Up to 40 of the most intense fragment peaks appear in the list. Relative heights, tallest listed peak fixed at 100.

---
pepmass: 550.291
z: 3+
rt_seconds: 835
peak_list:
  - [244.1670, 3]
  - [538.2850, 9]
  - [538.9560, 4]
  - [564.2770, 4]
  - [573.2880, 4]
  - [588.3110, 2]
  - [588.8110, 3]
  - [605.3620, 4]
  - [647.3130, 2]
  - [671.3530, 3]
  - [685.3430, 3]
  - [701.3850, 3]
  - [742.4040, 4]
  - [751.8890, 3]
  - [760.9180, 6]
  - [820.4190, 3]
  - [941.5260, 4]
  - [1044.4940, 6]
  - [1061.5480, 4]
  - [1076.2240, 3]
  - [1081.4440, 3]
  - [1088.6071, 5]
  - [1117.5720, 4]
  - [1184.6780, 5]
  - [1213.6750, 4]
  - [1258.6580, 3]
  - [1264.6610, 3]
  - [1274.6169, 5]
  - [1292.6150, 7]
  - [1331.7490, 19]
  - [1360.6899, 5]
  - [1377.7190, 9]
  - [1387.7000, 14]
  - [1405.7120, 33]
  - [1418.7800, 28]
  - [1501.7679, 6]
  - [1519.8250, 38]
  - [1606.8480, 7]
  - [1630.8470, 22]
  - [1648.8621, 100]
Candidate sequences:
- [+42.0106]-STSFARKSHTFLPK [0.99]
PTMs: acetylation on the N-terminus
Calculated monoisotopic mass: 1647.8733 Da
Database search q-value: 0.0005
Protein: 2',3'-cyclic-nucleotide 3'-phosphodiesterase (Cnp, P13233)
Taxon: Rattus norvegicus
Order taken from the database: A5-K7
Assigned peaks: {"y2": 244.1670, "b10-H2O²⁺": 564.2770, "b10²⁺": 573.2880, "y5": 605.3620, "y12-NH3²⁺": 701.3850, "y6": 742.4040, "b13²⁺": 751.8890, "b7": 820.4190, "b9": 1044.4940, "y10": 1184.6780, "b11-H2O": 1274.6169, "b11": 1292.6150, "y11": 1331.7490, "a12": 1377.7190, "b12-H2O": 1387.7000, "b12": 1405.7120, "y12": 1418.7800, "y13": 1519.8250, "parent": 1648.8621}

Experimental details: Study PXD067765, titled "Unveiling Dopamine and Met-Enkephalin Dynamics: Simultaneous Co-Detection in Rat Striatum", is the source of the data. Sample organism: Rattus norvegicus. Conditions of this sample: material: striatal slice releasate; extract: C18 microbead capture. Prep note: protease digestion skipped. The data come from timsTOF Pro 2.